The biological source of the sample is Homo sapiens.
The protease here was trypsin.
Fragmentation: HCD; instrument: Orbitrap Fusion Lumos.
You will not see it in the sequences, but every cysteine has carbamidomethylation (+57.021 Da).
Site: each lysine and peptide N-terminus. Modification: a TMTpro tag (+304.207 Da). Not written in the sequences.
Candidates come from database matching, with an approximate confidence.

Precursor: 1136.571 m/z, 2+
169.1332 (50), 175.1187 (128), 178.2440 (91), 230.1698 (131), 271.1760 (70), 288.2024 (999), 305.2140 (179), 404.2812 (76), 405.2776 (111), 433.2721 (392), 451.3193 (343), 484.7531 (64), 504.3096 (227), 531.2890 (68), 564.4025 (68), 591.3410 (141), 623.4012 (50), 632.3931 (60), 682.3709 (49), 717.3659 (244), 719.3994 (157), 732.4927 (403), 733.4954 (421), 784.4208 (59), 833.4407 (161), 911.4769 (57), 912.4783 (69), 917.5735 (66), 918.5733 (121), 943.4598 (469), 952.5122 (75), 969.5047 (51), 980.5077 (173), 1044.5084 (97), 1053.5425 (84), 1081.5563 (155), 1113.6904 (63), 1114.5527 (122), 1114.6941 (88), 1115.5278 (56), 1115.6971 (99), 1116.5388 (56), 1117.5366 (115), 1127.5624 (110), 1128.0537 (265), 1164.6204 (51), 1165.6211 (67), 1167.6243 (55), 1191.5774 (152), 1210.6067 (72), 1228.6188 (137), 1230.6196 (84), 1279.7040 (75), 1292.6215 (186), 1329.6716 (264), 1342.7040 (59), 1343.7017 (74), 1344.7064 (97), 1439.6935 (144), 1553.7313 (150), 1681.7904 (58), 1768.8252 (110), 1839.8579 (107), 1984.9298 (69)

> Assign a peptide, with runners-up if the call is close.
1. QASQNFTFTPEWGADLR (confidence 99%)

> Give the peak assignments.
288.2024: y2
943.4598: y8
433.2721: b1
1128.0537: p-NH3 2+
1329.6716: b9
717.3659: y6
504.3096: b2
1292.6215: y11
305.2140: intact tag
980.5077: b6
833.4407: b5
719.3994: b4
1081.5563: b7
1191.5774: y10
1553.7313: y13
1439.6935: y12
591.3410: b3
1228.6188: b8
175.1187: y1
405.2776: a1
1127.5624: p-H2O 2+
1768.8252: y15
1839.8579: y16
1044.5084: y9
952.5122: a6
1210.6067: b8-H2O
271.1760: y2-NH3
1984.9298: b15
531.2890: y5
1681.7904: y14